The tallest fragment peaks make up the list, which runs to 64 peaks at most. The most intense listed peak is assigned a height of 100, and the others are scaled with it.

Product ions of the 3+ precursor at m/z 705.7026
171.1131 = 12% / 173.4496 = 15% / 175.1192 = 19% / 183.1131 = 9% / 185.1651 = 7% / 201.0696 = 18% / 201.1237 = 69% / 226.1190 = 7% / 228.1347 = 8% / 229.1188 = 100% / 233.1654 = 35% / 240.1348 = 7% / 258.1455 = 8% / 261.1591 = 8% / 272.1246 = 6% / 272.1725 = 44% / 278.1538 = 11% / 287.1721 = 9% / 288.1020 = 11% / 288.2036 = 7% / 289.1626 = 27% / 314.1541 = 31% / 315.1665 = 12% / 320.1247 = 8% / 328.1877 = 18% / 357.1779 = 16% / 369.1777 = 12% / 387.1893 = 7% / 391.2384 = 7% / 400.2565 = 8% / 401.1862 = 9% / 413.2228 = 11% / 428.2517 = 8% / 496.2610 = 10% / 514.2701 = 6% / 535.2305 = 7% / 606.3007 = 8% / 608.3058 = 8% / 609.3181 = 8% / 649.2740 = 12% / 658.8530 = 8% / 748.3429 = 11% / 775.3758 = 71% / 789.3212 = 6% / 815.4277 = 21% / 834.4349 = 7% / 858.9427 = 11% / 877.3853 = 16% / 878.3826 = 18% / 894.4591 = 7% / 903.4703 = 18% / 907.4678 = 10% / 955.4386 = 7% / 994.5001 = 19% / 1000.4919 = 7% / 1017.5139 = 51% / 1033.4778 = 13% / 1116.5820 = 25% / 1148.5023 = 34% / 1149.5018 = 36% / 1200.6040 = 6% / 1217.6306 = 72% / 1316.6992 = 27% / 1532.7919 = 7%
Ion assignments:
175.1192,y1 +R
272.1725,y2 +P
775.3758,y6
903.4703,y7 +K
1017.5139,y8 +N
1116.5820,y9 +V
1217.6306,y10 +T
609.3181,y10++
1316.6992,y11 +V
658.8530,y11++
1532.7919,y13 +CL
815.4277,y14++ +P
858.9427,y15++ +S
894.4591,y16++ +A
229.1188,b2 +VE
328.1877,b3 +V
1000.4919,y8-NH3
1200.6040,y10-NH3
201.1237,a2
171.1131,VA internal
201.0696,PC internal
240.1348,VAS-H2O internal
258.1455,VAS internal
288.1020,SPC internal
314.1541,PCL internal
315.1665,TVN internal
387.1893,EVAS internal
401.1862,SPCL internal
413.2228,PCLV internal
514.2701,PCLVT internal
Peptide: VEVASPCLVTVNKPNYEPR
P(correct): 70%
Next best: VEVASPCIVTVNKPNYEPR (prob. 25%)
Mass alone cannot separate the I and L versions.
Measured neutral mass: 2114.086 Da

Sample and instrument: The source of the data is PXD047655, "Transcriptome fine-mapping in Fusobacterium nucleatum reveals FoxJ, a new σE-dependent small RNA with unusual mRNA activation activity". This sample is of Fusobacterium nucleatum subsp. nucleatum ATCC 23726 origin. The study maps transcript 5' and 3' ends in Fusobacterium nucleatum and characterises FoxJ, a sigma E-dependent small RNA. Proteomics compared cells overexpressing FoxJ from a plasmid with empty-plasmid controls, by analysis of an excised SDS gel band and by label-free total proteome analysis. Recorded for this sample: strain: ATCC 23726; material: cells; genome: NZ_CP028109.1. Digestion of the proteins employed trypsin. Recorded with HCD fragmentation (instrument: Orbitrap Fusion).